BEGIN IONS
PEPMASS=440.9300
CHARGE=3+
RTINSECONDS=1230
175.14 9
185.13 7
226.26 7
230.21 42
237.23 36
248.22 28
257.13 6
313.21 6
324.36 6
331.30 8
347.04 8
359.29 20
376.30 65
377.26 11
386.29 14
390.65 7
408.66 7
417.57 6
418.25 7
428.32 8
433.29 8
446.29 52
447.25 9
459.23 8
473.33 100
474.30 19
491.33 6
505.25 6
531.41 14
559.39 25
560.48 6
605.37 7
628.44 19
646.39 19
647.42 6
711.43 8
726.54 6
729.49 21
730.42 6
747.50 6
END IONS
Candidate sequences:
1. [TMT6plex]-ESISTTPK[TMT6plex]: confident, 99%
Mods: a TMT 6/10/11-plex tag on the N-terminus and a TMT 6/10/11-plex tag on K8
Theoretical neutral mass: 1319.7702 Da
Cleavages seen: 7 of 7
Protein match: Probable ATP-dependent RNA helicase DDX52 (DDX52, Q9Y2R4)
Position in protein: 564-571
Protein's organism: Homo sapiens
Measured neutral mass: 1319.768 Da
Residues whose order the peaks leave open: none
Annotated peaks: y1 at 376.30, y2 at 473.33, y2++ at 237.23, b1 at 359.29, b2 at 446.29, b3 at 559.39, b4 at 646.39, b5 at 747.50, b2-H2O at 428.32, b4-H2O at 628.44, b5-H2O at 729.49, a1 at 331.30, a2 at 418.25, a3 at 531.41, y1 iso1 at 377.26, b2 iso1 at 447.25, y2 iso1 at 474.30, b3 iso1 at 560.48, b4 iso1 at 647.42, b5-H2O iso1 at 730.42

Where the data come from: The sample was prepared from Homo sapiens. Proteins were subjected to digestion with trypsin. Spectra from Orbitrap Fusion, fragmentation method HCD. Fragment masses are of low resolution, good to about 0.5 m/z.